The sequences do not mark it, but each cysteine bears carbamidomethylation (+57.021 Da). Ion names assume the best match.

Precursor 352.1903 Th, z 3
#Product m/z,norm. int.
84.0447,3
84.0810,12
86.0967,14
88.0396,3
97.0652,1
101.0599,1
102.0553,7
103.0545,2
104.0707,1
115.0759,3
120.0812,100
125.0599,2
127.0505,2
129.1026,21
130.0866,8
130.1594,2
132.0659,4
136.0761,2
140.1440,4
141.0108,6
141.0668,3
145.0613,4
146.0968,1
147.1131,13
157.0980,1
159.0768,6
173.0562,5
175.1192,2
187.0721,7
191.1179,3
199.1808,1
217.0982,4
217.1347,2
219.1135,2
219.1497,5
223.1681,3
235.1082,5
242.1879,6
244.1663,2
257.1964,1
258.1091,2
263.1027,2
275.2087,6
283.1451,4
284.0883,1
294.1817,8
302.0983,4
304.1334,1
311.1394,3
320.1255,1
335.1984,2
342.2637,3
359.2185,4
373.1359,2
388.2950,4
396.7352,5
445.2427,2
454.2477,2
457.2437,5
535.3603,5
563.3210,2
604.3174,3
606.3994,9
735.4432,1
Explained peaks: [(147.1131, "y1"), (275.2087, "y2"), (388.2950, "y3"), (535.3603, "y4"), (606.3994, "y5"), (735.4432, "y6"), (396.7352, "y7(2+)"), (454.2477, "y8(2+)"), (263.1027, "b2"), (320.1255, "b3"), (129.1026, "y1-18"), (130.0866, "y1-17"), (257.1964, "y2-18"), (359.2185, "y6-18(2+)"), (445.2427, "y8-18(2+)"), (235.1082, "a2"), (145.0613, "DG-28 internal"), (159.0768, "GE-28 internal"), (173.0562, "DG internal"), (187.0721, "GE internal"), (191.1179, "AF-28 internal"), (219.1135, "AF internal"), (242.1879, "LK internal"), (258.1091, "GEA internal"), (284.0883, "DGE-18 internal"), (302.0983, "DGE internal"), (373.1359, "DGEA internal"), (84.0447, "imm(E-18)"), (84.0810, "imm(K-17)"), (86.0967, "imm(L/I)"), (88.0396, "imm(D)"), (102.0553, "imm(E)"), (120.0812, "imm(F)")]
Candidate peptides:
1. FDGEAFLKK: 0.99
Molecular formula: C50H75N11O14
Precursor mass error: -0.4 ppm
Neutral mass: 1053.549 Da
Residues whose order the peaks leave open: none

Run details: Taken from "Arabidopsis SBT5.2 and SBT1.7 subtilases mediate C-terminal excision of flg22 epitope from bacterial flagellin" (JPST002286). Experimental condition: organism: Arabidopsis thaliana; strain: Columbia; material: submerged culture medium; genotype: wild type; medium: B5 liquid medium with 1% sucrose; extract: Lys-C/trypsin digest. The proteins were cleaved with trypsin. The instrument was Q Exactive, and the fragmentation method was HCD.